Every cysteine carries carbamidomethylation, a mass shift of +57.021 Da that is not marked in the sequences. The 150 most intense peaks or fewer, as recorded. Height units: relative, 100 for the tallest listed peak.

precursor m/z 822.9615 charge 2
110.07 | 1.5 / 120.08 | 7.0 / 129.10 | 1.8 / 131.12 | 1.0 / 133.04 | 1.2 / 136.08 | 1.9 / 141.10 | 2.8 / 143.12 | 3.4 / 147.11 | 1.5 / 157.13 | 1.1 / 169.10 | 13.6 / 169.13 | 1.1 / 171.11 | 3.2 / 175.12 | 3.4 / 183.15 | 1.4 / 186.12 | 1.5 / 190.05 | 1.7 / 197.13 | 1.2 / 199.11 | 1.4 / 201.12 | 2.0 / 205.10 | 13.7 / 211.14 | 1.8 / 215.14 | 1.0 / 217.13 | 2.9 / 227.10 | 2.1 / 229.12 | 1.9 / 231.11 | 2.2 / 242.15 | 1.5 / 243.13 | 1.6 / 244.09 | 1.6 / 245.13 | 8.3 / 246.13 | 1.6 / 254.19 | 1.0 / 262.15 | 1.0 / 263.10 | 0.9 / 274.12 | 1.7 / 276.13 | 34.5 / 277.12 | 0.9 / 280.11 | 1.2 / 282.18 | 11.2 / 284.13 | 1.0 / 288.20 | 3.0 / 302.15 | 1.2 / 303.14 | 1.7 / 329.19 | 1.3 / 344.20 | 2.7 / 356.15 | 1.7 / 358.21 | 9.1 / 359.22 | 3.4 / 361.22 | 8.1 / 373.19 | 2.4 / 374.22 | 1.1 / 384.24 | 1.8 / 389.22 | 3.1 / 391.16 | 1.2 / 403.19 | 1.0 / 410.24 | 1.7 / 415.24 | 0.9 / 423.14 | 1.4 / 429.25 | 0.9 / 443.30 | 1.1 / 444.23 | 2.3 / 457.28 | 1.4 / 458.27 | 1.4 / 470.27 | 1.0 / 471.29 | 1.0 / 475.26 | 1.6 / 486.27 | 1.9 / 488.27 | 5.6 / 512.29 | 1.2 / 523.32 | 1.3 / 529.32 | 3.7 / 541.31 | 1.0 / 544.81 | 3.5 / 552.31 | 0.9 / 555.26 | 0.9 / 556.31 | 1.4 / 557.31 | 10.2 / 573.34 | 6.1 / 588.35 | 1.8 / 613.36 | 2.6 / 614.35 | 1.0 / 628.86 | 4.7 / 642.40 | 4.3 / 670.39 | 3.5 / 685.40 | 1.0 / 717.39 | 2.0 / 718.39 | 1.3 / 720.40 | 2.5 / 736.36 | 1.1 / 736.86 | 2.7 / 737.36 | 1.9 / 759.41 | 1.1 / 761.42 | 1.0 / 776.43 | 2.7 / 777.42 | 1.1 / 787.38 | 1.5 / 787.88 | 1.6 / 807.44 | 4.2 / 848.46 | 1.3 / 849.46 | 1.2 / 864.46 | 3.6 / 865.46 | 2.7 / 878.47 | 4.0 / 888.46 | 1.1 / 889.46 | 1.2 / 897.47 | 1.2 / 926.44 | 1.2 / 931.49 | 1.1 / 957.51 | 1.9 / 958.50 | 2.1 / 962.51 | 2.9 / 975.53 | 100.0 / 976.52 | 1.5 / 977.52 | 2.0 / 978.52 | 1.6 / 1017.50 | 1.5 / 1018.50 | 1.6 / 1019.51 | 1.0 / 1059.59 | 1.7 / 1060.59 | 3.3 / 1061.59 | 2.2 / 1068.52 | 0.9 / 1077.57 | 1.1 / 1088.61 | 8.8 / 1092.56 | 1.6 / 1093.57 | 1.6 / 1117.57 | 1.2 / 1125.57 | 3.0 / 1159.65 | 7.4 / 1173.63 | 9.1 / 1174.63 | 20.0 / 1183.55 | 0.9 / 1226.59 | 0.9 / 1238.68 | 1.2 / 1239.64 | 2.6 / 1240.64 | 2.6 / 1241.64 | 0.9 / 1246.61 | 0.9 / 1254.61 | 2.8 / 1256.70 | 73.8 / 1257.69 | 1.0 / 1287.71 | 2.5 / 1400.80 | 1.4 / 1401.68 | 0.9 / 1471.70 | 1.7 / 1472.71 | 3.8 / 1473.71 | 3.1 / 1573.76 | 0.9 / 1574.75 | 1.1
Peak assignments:
975.53	y9
1256.70	y12
276.13	b3
205.10	b2
169.10	internal PA
282.18	internal ALP
557.31	b6
358.21	internal FPL
1088.61	y10
245.13	internal FP
361.22	a4
1159.65	y11
120.08	F immonium
573.34	y5
488.27	y9++
628.86	y12++
642.40	a7
807.44	y7
878.47	y8
529.32	a6
670.39	b7
544.81	y10++
359.22	internal FPL iso1
175.12	y1
389.22	b4
217.13	internal FP-CO
141.10	internal PA-CO
720.40	y6
958.50	y9-NH3
957.51	y9-H2O
486.27	b5
211.14	internal LP
246.13	internal FP iso1
242.15	internal GAL
976.52	y9 iso1
458.27	y4-H2O
183.15	internal LP-CO
556.31	y5-NH3
197.13	internal LT-H2O
262.15	y2
685.40	y13++
215.14	internal LT
Match: FGALPALPASFPLTSR
Estimated confidence: 99%
Competing matches: none
Modifications: none | Molecular formula: C78H121N19O20 | Protein: CRAL/TRIO domain protein (TGME49_213790, S8F5Z2) | Position in protein: 608-623 | Measured neutral mass: 1643.908 Da | Order not fixed by the main ion series: F1-G2, P12-T14
Another precursor seems to contribute: AVICFDSVTPEEVEEFAAHSVK (3+, m/z 822.07): y1 147.11, b2 171.11, b4 444.23, y4 470.27, y5 541.31, y7 759.41, y8 888.46, y9 1017.50, y13 1471.70

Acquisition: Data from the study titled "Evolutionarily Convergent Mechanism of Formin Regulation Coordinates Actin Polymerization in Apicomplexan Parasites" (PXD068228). This sample is of Toxoplasma gondii ME49 origin. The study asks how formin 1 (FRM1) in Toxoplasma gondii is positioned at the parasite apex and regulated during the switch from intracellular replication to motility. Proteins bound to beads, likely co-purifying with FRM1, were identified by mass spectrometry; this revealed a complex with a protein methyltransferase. Experimental condition: strain: ME49; extract: in-gel tryptic digest. Digestion was done with trypsin. The peptides were measured on Orbitrap Eclipse.